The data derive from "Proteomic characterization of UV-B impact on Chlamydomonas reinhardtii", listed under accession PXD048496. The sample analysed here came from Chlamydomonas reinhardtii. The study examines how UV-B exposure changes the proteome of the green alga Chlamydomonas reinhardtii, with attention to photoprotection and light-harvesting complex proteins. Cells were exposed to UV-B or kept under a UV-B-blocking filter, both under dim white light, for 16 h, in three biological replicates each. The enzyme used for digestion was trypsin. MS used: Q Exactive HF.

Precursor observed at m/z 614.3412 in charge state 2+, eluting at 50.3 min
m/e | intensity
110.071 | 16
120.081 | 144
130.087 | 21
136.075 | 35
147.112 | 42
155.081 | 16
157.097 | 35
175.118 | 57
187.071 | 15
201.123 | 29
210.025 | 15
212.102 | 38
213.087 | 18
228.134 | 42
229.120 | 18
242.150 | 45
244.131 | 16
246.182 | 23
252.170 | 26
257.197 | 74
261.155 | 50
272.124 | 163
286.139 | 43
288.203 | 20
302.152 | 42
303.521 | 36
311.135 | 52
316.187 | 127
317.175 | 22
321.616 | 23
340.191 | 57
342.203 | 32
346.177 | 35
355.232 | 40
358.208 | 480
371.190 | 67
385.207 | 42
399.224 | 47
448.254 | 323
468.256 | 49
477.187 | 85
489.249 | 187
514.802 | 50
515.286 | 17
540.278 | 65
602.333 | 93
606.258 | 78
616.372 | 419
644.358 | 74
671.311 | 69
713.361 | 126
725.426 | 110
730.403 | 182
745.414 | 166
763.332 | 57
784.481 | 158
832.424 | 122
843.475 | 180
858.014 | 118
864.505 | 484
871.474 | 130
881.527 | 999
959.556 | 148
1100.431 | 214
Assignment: VGDLLQIMPNK
Estimated probability: 99%
Also possible: n/a
Molecular formula: C54H94N14O16S
Calculated monoisotopic mass: 1226.6693 Da
Precursor error: -1.2 ppm
Explained intensity: 23%
Backbone bonds with an ion: 8 of 10
Order not fixed by the main ion series: V1-G2, L5-Q6
Interpreted peaks: 147.112 [y1+] | 261.155 [y2+] | 358.208 [y3+] | 489.249 [y4+] | 602.333 [y5+] | 843.475 [y7+] | 157.097 [b2+] | 272.124 [b3+] | 385.207 [b4+] | 130.087 [y1-NH3+] | 713.361 [y6-NH3+] | 244.131 [a3+] | 286.139 [internal-GDL] | 342.203 [internal-DLL] | 355.232 [internal-LLQ] | 399.224 [internal-GDLL]